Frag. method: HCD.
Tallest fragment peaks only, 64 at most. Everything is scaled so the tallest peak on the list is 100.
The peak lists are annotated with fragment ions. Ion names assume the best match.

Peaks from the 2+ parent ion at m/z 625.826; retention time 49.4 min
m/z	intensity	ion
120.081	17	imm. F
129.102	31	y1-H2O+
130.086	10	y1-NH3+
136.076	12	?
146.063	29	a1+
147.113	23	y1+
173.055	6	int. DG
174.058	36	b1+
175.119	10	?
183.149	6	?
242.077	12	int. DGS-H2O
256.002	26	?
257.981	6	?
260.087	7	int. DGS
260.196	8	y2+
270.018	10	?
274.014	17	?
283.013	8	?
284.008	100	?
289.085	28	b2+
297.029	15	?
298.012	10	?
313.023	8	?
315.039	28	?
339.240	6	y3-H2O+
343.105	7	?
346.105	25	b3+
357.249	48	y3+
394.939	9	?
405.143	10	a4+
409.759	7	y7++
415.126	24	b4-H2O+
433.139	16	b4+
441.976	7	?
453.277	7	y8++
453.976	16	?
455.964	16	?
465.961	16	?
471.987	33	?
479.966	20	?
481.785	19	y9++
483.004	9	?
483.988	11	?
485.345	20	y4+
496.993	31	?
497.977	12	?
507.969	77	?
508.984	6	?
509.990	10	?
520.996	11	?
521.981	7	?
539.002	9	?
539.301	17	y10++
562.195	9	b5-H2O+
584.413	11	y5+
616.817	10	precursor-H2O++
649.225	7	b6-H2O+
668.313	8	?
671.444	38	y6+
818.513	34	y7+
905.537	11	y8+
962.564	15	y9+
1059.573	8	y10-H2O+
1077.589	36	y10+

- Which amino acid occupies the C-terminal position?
  Lysine, written K.

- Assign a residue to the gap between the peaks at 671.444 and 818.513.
  The match is phenylalanine (F): gap 147.069, residue mass 147.068.

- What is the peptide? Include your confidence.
  [Acetyl]-MDGSFSVKPLK - 0.99

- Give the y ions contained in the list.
  y1, y2, y3, y4, y5, y6, y7, y8, y9 and y10.